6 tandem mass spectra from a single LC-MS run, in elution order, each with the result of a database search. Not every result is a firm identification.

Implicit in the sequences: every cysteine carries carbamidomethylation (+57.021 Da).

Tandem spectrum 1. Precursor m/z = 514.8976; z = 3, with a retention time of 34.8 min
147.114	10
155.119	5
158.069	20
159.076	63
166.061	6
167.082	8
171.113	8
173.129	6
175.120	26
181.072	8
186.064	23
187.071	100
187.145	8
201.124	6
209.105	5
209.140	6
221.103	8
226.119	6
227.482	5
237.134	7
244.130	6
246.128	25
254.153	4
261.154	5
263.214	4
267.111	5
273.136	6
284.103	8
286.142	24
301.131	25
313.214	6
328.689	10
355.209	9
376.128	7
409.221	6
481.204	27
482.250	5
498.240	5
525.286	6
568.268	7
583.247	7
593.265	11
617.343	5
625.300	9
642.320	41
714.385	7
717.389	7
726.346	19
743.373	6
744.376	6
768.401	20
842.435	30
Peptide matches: unassigned

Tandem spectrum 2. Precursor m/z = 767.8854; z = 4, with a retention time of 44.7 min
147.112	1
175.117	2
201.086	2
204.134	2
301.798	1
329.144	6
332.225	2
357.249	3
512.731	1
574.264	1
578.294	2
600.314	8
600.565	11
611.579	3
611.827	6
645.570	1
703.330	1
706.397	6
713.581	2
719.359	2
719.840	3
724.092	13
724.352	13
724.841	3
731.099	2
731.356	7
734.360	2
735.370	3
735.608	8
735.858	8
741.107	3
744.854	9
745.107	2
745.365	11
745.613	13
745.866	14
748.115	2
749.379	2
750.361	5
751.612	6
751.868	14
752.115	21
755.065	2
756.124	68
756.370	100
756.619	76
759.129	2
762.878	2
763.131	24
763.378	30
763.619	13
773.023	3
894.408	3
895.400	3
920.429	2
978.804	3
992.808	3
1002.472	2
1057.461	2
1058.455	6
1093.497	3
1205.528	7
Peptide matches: unidentified

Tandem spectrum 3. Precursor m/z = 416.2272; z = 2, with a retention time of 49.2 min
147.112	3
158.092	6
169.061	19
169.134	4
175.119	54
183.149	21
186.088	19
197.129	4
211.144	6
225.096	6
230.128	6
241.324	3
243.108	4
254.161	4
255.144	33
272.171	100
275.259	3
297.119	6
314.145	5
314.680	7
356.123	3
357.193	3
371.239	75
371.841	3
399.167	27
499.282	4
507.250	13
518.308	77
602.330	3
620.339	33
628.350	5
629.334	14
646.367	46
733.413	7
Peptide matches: {"QGQKSQR": "20%", "GQQKSQR": "10%"}
Ions assigned, taking the likeliest candidate: 158.092 = a2, 169.061 = b2-NH3, 175.119 = y1, 186.088 = b2, 297.119 = b3-NH3, 314.145 = b3, 314.680 = y5-H2O++, 518.308 = y4, 628.350 = y5-H2O, 629.334 = y5-NH3, 646.367 = y5

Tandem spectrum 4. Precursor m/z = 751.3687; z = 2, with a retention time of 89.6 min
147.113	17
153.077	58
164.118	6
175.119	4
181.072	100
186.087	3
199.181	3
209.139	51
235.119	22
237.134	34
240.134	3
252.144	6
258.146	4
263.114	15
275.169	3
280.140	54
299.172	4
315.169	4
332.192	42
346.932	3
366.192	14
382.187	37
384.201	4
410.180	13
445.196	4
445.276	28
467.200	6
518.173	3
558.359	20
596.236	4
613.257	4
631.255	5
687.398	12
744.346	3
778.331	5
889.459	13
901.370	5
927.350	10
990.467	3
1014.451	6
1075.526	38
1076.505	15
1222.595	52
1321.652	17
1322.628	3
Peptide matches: no peptide assigned

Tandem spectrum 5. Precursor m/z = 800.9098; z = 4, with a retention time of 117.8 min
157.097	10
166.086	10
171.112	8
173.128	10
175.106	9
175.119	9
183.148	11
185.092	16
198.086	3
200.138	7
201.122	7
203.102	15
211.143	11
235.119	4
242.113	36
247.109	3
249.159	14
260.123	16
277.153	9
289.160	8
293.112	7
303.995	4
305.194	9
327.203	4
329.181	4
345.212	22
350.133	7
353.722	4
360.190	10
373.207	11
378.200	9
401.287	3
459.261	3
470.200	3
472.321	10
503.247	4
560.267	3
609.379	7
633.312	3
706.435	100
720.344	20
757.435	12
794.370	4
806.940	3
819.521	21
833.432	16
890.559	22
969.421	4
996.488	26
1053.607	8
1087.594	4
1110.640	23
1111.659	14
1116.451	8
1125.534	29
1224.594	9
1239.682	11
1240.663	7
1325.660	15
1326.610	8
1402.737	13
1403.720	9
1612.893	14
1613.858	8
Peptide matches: no reliable match

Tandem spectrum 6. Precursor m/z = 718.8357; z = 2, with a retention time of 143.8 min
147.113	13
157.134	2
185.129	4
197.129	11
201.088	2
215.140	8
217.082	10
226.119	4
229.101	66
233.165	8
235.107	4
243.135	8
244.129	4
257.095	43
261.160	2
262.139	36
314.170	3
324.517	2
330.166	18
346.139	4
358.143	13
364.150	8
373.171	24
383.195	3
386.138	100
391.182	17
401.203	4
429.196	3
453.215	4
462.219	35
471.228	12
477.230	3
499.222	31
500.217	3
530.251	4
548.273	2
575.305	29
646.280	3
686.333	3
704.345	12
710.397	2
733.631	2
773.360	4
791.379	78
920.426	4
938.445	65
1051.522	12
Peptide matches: no confident match

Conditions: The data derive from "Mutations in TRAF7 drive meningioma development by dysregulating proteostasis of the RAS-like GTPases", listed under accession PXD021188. The sample comes from Homo sapiens. The study asks how loss of the E3 ubiquitin ligase TRAF7, mutated in meningioma, rewires the proteome of primary meningeal cells. These shotgun proteome runs likely compare TRAF7 knockdown (shTRAF7) with GFP control knockdown (shGFP), in triplicate. Experimental condition: material: primary meningeal cells; extract: tryptic digest, total proteome. The protein sample was treated with trypsin for digestion. Analysis was carried out on Q Exactive HF.